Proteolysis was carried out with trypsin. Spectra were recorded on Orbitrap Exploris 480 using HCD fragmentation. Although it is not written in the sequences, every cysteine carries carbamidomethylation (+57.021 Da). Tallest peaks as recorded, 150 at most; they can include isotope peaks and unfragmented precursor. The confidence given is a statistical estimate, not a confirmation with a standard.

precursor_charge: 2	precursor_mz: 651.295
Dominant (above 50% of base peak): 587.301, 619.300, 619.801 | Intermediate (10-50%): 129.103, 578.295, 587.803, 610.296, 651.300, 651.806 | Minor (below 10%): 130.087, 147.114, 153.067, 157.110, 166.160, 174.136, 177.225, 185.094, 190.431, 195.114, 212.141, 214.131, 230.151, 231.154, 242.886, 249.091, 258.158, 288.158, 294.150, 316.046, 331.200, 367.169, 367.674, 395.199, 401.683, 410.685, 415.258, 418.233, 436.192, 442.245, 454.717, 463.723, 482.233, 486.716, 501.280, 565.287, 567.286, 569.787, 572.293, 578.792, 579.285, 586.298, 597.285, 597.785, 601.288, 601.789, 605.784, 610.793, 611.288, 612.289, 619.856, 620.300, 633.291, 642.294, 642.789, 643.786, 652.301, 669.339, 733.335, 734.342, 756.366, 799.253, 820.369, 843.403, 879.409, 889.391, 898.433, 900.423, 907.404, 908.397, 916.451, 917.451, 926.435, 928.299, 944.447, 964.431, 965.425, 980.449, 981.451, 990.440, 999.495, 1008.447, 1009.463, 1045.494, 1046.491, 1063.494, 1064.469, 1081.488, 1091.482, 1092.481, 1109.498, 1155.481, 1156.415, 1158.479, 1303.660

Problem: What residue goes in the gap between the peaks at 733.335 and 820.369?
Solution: The separation is 87.034, consistent with serine (S) at residue mass 87.032.

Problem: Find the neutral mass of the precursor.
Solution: 1300.575 Da, where the mass equals 2 times (m/z − 1.00728).

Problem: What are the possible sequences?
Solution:
#1 RTPSSGM(+15.99)SSTM(+15.99)K 0.99

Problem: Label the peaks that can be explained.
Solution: 147.114 y1 | 294.150 y2 | 395.199 y3 | 482.233 y4 | 258.158 b2 | 442.245 b4 | 586.298 b6 | 733.335 b7 | 367.169 b7^2+ | 820.369 b8 | 410.685 b8^2+ | 907.404 b9 | 1008.447 b10 | 1155.481 b11 | 129.103 y1-18 | 130.087 y1-17 | 230.151 y2-64 | 331.200 y3-64 | 418.233 y4-64 | 652.301 y6-64 | 1081.488 y11-64 | 669.339 b7-64 | 756.366 b8-64 | 401.683 b8-18^2+ | 843.403 b9-64 | 889.391 b9-18 | 944.447 b10-64 | 990.440 b10-18 | 1091.482 b11-64 | 879.409 a9 | 980.449 a10 | 619.300 parent-64^2+ | 642.294 parent-18^2+ | 651.300 parent^2+ | 231.154 y2-64 M+1 | 619.801 parent-64^2+ M+1 | 620.300 parent-64^2+ M+2 | 651.806 parent^2+ M+1 | 734.342 b7 M+1 | 981.451 a10 M+1 | 1092.481 b11-64 M+1